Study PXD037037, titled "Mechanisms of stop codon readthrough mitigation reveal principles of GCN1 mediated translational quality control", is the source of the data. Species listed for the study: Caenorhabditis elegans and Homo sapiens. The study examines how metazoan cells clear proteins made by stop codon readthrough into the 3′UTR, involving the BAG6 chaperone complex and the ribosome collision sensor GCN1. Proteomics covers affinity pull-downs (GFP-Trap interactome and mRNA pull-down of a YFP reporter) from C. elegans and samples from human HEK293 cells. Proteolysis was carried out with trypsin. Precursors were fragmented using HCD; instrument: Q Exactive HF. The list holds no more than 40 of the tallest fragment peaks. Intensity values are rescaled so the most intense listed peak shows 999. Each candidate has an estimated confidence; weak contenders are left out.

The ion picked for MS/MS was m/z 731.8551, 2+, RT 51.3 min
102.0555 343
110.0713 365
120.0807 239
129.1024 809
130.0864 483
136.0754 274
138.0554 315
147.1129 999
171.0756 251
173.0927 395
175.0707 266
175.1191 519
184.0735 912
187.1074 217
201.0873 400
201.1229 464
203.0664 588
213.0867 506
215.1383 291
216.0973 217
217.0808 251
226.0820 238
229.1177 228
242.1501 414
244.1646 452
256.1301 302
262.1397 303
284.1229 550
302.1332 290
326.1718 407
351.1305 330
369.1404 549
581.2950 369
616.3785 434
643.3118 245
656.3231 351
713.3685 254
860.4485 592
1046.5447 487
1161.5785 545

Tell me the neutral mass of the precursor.
1461.696 Da; that is (m/z − 1.00728) times 2.

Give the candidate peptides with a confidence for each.
DSVDSVEDERLAK
Estimated probability: 99%
Close rivals: none

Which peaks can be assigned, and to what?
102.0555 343 E immonium
110.0713 365 n/a
120.0807 239 n/a
129.1024 809 y1-H2O
130.0864 483 y1-NH3
136.0754 274 n/a
138.0554 315 n/a
147.1129 999 y1
171.0756 251 n/a
173.0927 395 n/a
175.0707 266 a2
175.1191 519 n/a
184.0735 912 n/a
187.1074 217 n/a
201.0873 400 n/a
201.1229 464 y2-NH3
203.0664 588 b2
213.0867 506 n/a
215.1383 291 n/a
216.0973 217 n/a
217.0808 251 n/a
226.0820 238 n/a
229.1177 228 n/a
242.1501 414 n/a
244.1646 452 n/a
256.1301 302 n/a
262.1397 303 n/a
284.1229 550 b3-H2O
302.1332 290 b3
326.1718 407 n/a
351.1305 330 n/a
369.1404 549 n/a
581.2950 369 y10^2+
616.3785 434 y5
643.3118 245 n/a
656.3231 351 n/a
713.3685 254 n/a
860.4485 592 y7
1046.5447 487 y9
1161.5785 545 y10